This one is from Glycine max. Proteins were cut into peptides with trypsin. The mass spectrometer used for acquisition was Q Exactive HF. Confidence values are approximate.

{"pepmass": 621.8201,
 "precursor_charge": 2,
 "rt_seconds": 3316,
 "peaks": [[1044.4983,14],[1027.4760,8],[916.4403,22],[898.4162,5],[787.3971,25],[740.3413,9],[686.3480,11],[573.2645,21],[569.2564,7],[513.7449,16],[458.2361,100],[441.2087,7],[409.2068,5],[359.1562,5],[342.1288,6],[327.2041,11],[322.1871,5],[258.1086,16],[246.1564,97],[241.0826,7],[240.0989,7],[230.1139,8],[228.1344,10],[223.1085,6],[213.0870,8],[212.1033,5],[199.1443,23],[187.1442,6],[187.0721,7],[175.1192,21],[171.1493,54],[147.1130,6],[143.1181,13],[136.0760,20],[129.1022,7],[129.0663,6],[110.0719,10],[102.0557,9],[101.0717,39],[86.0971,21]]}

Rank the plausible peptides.
  VVQETIDPDAR (0.99)

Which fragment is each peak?
- y1, 175.1192
- y2, 246.1564
- y4, 458.2361
- y5, 573.2645
- y6, 686.3480
- y7, 787.3971
- y8, 916.4403
- y9, 1044.4983
- b2, 199.1443
- b3, 327.2041
- y4-NH3, 441.2087
- y9-NH3, 1027.4760
- y9-H2O^2, 513.7449
- a2, 171.1493
- int DA, 187.0721
- int DP, 213.0870
- int VQ, 228.1344
- int QE-CO, 230.1139
- int QE-H2O, 240.0989
- int QE, 258.1086
- int QET, 359.1562
- immonium L/I, 86.0971
- immonium Q, 101.0717
- immonium E, 102.0557

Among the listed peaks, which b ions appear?
b2 and b3.

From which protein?
UDP-glucuronate decarboxylase (LOC100783463, I1L7V1), residues 358 to 368; it is shared, with other genes numbering 1.